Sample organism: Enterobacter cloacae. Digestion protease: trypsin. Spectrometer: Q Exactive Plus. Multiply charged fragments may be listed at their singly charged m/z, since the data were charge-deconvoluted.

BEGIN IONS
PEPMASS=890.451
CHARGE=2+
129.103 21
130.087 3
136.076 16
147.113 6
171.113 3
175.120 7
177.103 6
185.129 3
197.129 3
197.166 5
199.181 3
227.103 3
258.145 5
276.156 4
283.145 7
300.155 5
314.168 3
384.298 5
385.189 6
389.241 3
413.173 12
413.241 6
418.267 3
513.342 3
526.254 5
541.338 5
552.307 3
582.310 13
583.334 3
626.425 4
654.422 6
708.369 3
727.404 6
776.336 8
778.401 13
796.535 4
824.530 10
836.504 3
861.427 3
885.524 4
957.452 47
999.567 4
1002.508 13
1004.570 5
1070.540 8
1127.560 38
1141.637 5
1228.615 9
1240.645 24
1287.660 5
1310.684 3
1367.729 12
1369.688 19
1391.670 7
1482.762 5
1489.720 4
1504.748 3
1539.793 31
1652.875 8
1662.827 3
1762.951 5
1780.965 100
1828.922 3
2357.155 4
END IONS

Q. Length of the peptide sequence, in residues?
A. The peptide is 15 residues long.

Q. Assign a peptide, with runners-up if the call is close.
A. [-17.0265]-QPGFPEHILPEYLEK
Confidence: 99%

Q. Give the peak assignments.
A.
129.103 y1-H2O
130.087 y1-NH3
136.076 Y immonium
147.113 y1
258.145 y2-H2O
276.156 y2
389.241 y3
552.307 y4
776.336 b7
778.401 y6
1002.508 b9
1004.570 y8
1141.637 y9
1228.615 b11
1367.729 y11
1391.670 b12
1504.748 b13